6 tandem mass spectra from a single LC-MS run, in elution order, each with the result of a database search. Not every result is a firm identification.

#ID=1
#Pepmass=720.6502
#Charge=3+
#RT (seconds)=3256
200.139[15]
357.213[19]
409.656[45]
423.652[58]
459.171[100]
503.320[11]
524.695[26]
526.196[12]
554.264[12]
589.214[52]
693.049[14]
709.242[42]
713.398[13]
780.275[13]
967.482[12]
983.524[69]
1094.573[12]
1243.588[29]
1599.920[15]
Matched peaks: 983.52 [y(10)]; 1243.59 [y(12)]; 709.24 [b(6)]; 423.65 [b(7)²⁺]; 459.17 [b(8)²⁺]; 524.70 [b(9)²⁺]; 589.21 [b(10)²⁺]; 1094.57 [y(11)-H2O]
Candidate peptides:
* M(ox)FGQS(-h2o)C(cam)HAMEPNNGVNAGIK	35%
Neutral mass: 2158.929 Da

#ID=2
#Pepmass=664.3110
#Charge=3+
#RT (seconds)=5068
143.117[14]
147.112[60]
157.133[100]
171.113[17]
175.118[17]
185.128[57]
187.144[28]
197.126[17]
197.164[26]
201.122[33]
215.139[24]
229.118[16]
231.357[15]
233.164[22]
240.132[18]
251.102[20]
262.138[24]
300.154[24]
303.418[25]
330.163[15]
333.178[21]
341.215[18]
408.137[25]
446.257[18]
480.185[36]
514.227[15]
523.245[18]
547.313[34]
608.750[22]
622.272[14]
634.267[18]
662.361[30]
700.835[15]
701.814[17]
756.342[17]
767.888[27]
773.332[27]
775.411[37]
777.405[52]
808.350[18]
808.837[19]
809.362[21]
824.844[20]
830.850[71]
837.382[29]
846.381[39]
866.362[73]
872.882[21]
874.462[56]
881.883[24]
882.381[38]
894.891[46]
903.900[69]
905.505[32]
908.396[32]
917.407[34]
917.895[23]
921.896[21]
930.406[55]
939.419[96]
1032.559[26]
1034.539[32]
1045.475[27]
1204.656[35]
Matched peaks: 147.11 [y(1)]; 262.14 [y(2)]; 333.18 [y(3)]; 446.26 [y(4)]; 547.31 [y(5)]; 775.41 [y(7)]; 1032.56 [y(9)]; 846.38 [y(14)²⁺]; 903.90 [y(15)²⁺]; 939.42 [y(16)²⁺]; 185.13 [b(2)]; 300.15 [b(3)]; 608.75 [b(10)²⁺]; 773.33 [b(13)²⁺]; 756.34 [y(13)-NH3²⁺]; 837.38 [y(14)-H2O²⁺]; 894.89 [y(15)-H2O²⁺]; 930.41 [y(16)-H2O²⁺]; 157.13 [a(2)]; 187.14 [int(IT-CO)]; 197.13 [int(IT-H2O)]; 201.12 [int(LD-CO)]; 215.14 [int(IT)]; 229.12 [int(LD)]; 330.16 [int(ITD)]
Candidate peptides:
* LADYEITDEKLDTIADK, carrying a calcium ion in place of two protons (+37.947 Da) at an undetermined site	90%
Source protein: YugJ (BATR1942_13530, A0ABN3ZCA4)
Neutral mass: 1989.911 Da

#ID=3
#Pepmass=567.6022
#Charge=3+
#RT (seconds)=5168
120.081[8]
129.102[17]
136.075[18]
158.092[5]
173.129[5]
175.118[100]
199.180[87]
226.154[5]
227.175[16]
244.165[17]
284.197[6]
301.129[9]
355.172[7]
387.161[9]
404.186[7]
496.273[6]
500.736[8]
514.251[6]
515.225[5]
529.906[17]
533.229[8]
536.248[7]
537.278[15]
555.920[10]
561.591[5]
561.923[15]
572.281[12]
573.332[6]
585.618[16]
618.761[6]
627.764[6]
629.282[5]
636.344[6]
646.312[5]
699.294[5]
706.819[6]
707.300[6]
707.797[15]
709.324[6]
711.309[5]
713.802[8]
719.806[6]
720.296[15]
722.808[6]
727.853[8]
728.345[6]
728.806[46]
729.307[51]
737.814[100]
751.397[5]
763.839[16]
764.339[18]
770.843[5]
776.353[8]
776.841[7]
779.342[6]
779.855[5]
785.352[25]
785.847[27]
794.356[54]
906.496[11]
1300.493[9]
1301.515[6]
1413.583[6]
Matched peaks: no ion series assigned
Candidate peptides: unknown
Neutral mass: 1699.785 Da

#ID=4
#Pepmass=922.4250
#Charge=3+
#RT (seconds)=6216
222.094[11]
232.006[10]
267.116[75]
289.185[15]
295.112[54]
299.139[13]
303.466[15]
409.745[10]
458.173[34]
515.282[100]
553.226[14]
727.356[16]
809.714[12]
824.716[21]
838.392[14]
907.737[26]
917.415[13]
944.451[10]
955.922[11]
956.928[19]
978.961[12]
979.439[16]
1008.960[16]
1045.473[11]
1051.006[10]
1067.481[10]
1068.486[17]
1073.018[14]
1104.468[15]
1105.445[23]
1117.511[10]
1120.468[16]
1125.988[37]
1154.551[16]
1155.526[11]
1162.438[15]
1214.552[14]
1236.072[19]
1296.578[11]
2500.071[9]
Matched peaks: 289.19 [y(3)]; 515.28 [y(5)]; 727.36 [y(7)]; 1105.45 [y(10)]; 553.23 [y(10)²⁺]; 944.45 [y(17)²⁺]; 1008.96 [y(18)²⁺]; 1073.02 [y(19)²⁺]; 1154.55 [y(20)²⁺]; 1236.07 [y(21)²⁺]; 295.11 [b(2)]; 458.17 [b(3)]; 955.92 [b(15)²⁺]; 1068.49 [b(17)²⁺]; 1125.99 [b(18)²⁺]; 838.39 [y(8)-NH3]; 267.12 [a(2)]
Candidate peptides:
* MYYYKEELINVITPDQPDPEAAK, carrying a calcium ion in place of two protons (+37.947 Da) at an undetermined site	90%
Source protein: CotJC protein (BATR1942_10415, A0ABM5LYM1)
Neutral mass: 2764.253 Da

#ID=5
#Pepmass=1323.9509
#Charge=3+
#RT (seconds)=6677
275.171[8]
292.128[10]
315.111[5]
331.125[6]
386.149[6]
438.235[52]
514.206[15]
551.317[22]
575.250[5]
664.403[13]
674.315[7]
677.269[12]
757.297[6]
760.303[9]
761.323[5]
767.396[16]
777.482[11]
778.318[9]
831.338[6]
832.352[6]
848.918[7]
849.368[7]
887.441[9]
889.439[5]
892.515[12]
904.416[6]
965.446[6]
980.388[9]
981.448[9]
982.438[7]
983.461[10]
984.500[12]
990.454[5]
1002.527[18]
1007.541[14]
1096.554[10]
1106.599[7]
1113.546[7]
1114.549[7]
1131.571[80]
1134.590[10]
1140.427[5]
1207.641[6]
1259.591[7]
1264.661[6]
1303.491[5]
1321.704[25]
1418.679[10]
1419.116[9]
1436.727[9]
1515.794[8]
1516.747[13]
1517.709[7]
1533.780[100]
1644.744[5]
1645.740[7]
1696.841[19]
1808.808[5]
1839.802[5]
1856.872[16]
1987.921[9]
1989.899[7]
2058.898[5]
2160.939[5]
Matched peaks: 275.17 [y(2)]; 438.24 [y(3)]; 551.32 [y(4)]; 664.40 [y(5)]; 777.48 [y(6)]; 892.52 [y(7)]; 1007.54 [y(8)]; 1106.60 [y(9)]; 1207.64 [y(10)]; 1264.66 [y(11)]; 1321.70 [y(12)]; 1436.73 [y(13)]; 1533.78 [y(14)]; 767.40 [y(14)²⁺]; 1696.84 [y(15)]; 848.92 [y(15)²⁺]; 1856.87 [y(16)]; 1987.92 [y(17)]; 575.25 [b(5)]; 674.32 [b(6)]; 889.44 [b(8)]; 1002.53 [b(9)]; 1131.57 [b(10)]; 1644.74 [b(15)]; 904.42 [b(16)²⁺]; 990.45 [b(18)²⁺]; 1515.79 [y(14)-H2O]; 1516.75 [y(14)-NH3]; 984.50 [b(9)-H2O]; 1113.55 [b(10)-H2O]; 1114.55 [b(10)-NH3]; 981.45 [b(18)-H2O²⁺]; 292.13 [int(QY)]; 315.11 [int(PGC(cam))]; 331.13 [int(TND)]; 386.15 [int(PGC(cam)A)]; 514.21 [int(PGC(cam)AQ)]; 677.27 [int(PGC(cam)AQY)]; 1645.74 [b(15) isotope]
Candidate peptides:
* LMTNDVSKLEPGC(cam)AQYTAMC(cam)YPDGGTVDDLLIYQK selected as M+3	95%
Elemental formula: C171H268N42O58S4
Intensity explained: 77%
Bonds covered: 23 of 34
Source protein: Aminomethyltransferase (gcvT, A0ABN3ZFM5)
Neutral mass: 3968.831 Da (M+3 peak)

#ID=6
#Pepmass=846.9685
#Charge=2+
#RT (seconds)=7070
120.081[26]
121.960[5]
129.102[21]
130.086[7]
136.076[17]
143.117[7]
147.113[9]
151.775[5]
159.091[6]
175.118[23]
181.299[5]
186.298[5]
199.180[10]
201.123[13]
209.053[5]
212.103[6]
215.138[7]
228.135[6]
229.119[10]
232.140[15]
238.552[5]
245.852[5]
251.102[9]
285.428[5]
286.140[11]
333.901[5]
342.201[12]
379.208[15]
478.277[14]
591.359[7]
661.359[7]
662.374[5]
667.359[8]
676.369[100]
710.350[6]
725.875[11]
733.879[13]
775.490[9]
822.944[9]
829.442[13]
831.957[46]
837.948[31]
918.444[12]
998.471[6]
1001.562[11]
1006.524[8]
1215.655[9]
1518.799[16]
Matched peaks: no ion series assigned
Candidate peptides: no peptide assigned
Neutral mass: 1691.922 Da

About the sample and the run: Organism: Bacillus atrophaeus ATCC 9372. Conditions of this sample: strain: ATCC 9372; material: spores; extract: SDS-PAGE single band, trypsin digest. The digestion used trypsin. The spectra were recorded on Q Exactive HF.